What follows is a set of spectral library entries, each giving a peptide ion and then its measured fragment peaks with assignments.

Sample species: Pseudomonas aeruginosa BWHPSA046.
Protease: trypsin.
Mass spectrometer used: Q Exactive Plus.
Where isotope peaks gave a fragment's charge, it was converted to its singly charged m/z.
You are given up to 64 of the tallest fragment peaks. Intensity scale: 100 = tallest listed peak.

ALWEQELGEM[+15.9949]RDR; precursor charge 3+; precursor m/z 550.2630
120.081;14% 127.087;11% 129.102;10% 130.066;7%
130.098;5% 136.076;25% 141.066;5% 141.101;5%
143.118;6%[internal LG-CO] 145.097;15% 147.113;5% 157.134;46%[a2]
159.080;4% 159.092;46%[W immonium] 170.060;15% 171.113;5%[internal LG]
173.092;5% 175.119;29%[y1] 185.128;12%[b2] 187.072;4%[internal GE]
189.088;3% 201.124;4% 206.558;3% 232.141;7%
239.095;9% 272.174;3% 290.148;3%[y2] 299.062;4%
329.193;3% 330.202;3% 369.703;3% 387.680;3%
429.196;5%[internal ELGE] 446.718;7%[y7++] 460.253;4% 462.949;5%
470.235;4% 505.735;5% 511.239;4%[y8++] 534.265;5%
566.760;4%[y9-NH3++] 593.315;4% 610.349;6% 617.395;4%
632.301;21% 719.434;6% 723.828;4%[y11-H2O++] 745.382;29%
858.463;5% 860.459;5% 874.459;6% 881.489;4%
882.493;7% 1085.533;16%[y9-CH4SO] 1088.099;4% 1088.335;4%
1149.531;45%[y9] 1196.567;10% 1214.581;40%[y10-CH4SO] 1260.561;21%[y10-H2O]
1278.574;66%[y10] 1400.656;100%[y11-CH4SO] 1447.630;19%[y11-NH3] 1464.655;84%[y11]
Estimated confidence: very strong, 99%

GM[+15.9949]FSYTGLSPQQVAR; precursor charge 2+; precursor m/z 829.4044
120.081;11%[F immonium] 124.040;17% 127.087;7% 129.103;11%
136.076;11%[Y immonium] 141.103;3% 175.119;13%[y1] 188.038;9%
189.088;3% 201.123;2%[internal LS] 205.064;30%[b2] 226.119;6%[internal PQ]
235.109;6%[internal FS] 237.124;6% 246.157;10%[y2] 262.086;6%
323.108;3% 345.227;6%[y3] 352.134;10%[b3] 358.139;3%
361.153;4% 380.162;3% 385.213;3% 394.142;3%
420.124;8% 438.162;4% 439.166;6%[b4] 473.286;5%[y4]
496.318;3% 504.251;3% 520.762;3% 538.219;3%
588.264;7% 698.396;62%[y6] 784.341;3% 785.427;72%[y7]
791.372;2% 797.911;4% 808.400;3% 811.414;6%
812.412;10% 832.396;5% 840.492;4% 855.373;3%[b8-H2O]
888.442;5% 898.514;20%[y8] 933.465;3% 942.404;3%[b9-H2O]
955.529;86%[y9] 957.544;3% 964.090;3% 989.540;3%
1040.516;23% 1056.581;100%[y10] 1102.528;3% 1208.604;18%
1219.651;26%[y11] 1301.629;4% 1306.673;38%[y12] 1308.659;3%
1453.736;9%[y13] 1510.753;4% 1553.858;14% 1657.863;41%
Estimated confidence: very strong, 99%

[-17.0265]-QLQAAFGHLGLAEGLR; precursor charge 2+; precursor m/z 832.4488
120.081;4%[F immonium] 127.087;6% 129.102;5% 130.098;2%
136.076;7% 141.067;2% 141.102;2% 159.078;2%
159.092;5% 167.093;2% 171.113;5%[internal LG] 175.119;9%[y1]
185.129;2%[internal LA] 187.145;2% 199.181;4% 200.102;2%[internal QA]
203.104;2% 215.140;3% 228.134;6% 238.623;2%
242.151;2%[internal LQ] 277.674;2% 293.113;2% 345.225;9%[y3]
353.181;27%[b3] 355.070;6% 384.225;3%[internal LQAA] 424.219;33%[b4]
483.279;4%[y9++] 483.793;2% 495.257;13%[b5] 545.307;9%[y5]
585.328;8%[y11++] 605.807;2% 642.338;2% 642.434;11%
656.360;8%[y13++] 658.383;3%[y6] 715.412;25%[y7] 805.375;3%
806.400;3% 818.394;2%[b8-H2O] 822.408;4% 823.437;5%[p-H2O++]
826.451;2% 828.491;21%[y8] 836.406;7%[b8] 862.398;2%
902.439;3% 932.473;2%[b9-NH3] 934.490;3% 949.486;4%[b9]
965.560;9%[y9] 1006.518;4%[b10] 1022.578;35%[y10] 1083.106;2%
1091.546;2% 1122.846;2% 1169.649;24%[y11] 1192.597;3%
1240.680;12%[y12] 1311.713;4%[y13] 1319.676;3%[b13] 1663.895;100%[p]
Estimated confidence: very strong, 99%